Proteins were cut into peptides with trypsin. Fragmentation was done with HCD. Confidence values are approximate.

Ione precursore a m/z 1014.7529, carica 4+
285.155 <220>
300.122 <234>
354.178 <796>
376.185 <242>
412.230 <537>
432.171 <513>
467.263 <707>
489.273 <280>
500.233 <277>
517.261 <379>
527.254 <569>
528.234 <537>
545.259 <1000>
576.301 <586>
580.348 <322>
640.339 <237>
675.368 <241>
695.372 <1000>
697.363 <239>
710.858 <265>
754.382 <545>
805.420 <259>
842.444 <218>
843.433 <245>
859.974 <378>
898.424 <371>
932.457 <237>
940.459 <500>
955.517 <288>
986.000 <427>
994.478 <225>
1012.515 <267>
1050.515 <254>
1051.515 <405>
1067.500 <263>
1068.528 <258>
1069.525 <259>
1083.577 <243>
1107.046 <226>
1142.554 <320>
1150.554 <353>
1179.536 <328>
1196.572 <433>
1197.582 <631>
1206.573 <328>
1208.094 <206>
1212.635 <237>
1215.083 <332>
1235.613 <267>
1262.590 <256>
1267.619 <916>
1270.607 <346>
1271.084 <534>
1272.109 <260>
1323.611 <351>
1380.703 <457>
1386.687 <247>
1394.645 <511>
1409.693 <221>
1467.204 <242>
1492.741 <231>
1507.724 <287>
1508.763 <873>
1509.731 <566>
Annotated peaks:
ion	m/z
b5	545.259
PQQILD internal	695.372
y10	1267.619
y12	1508.763
PQQ internal	354.178
LPQQ internal	467.263
y9 isotope	1197.582
y4	527.254
y6	754.382
b5-NH3	528.234
y3	412.230
b4	432.171
y7	940.459
y11	1380.703
y9	1196.572
a5	517.261
b8	898.424
y19^2	1150.554
y21-NH3^2	1270.607
y20^2	1215.083
y20-NH3^2	1206.573
y9-NH3	1179.536
PQQIL internal	580.348
ILDF internal	489.273
y8 isotope	1069.525
y8	1068.528
y8-H2O	1050.515
b12	1386.687
LDF internal	376.185
y5	640.339
b3-H2O	300.122
y18^2	1107.046
b9-NH3	994.478
Peptide call: STENLPQQILDFLQESNEFNSIQLAQQWNLDHQK (confident, 99%)
PTMs: none
Chemical formula: C178H271N49O60
Monoisotopic mass: 4054.9661 Da
Backbone bonds with an ion: 17 of 33
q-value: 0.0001
Probable second peptide in the scan: GNILNQHTLENWLLAEQDFEVSVENK [z=3] - b3 285.155, y5 576.301, y6 675.368, y11 1323.611, y12 1394.645, y13 1507.724